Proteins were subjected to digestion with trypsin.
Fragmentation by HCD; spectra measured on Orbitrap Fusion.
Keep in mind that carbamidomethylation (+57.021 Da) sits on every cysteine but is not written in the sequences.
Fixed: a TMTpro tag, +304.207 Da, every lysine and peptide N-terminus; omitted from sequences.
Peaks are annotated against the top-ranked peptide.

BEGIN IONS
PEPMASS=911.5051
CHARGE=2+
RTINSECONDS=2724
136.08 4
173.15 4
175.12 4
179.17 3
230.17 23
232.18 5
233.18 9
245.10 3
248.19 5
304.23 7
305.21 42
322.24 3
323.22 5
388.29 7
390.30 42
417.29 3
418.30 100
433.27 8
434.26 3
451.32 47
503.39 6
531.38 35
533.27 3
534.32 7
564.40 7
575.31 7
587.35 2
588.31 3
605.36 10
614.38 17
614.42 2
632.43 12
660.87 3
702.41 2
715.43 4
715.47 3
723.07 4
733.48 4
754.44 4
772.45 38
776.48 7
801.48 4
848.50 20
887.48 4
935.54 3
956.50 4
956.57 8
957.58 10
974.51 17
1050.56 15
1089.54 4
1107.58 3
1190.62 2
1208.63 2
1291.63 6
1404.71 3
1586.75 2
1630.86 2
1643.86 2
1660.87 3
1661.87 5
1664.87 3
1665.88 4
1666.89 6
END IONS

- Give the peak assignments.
  418.30 is b1, 451.32 is y1, 305.21 is whole tag, 390.30 is a1, 772.45 is y4, 531.38 is b2, 848.50 is b5, 614.38 is y2, 974.51 is y6, 1050.56 is b7, 632.43 is b3, 1291.63 is y9, 503.39 is a2, 136.08 is imm(Y), 754.44 is y4-H2O, 715.43 is y3, 733.48 is b4, 956.50 is y6-H2O, 887.48 is y5, 1089.54 is y7, 715.47 is b4-H2O, 1404.71 is y10, 935.54 is b6, 1107.58 is b8, 614.42 is b3-H2O, 1208.63 is b9, 1190.62 is b9-H2O

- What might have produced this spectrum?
  1. LITTDSDGTYK (0.99)

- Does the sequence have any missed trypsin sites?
  No, none.

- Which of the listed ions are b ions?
  b1, b2, b3, b4, b5, b6, b7, b8 and b9.

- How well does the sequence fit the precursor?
  By calculation the m/z is 911.5081, which means an error of -3.3 ppm.

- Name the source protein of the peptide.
  KIAA1549 homolog (Kiaa1549, D3Z9D0), residues 1605 to 1615; the same sequence is also encoded elsewhere (other genes: 1).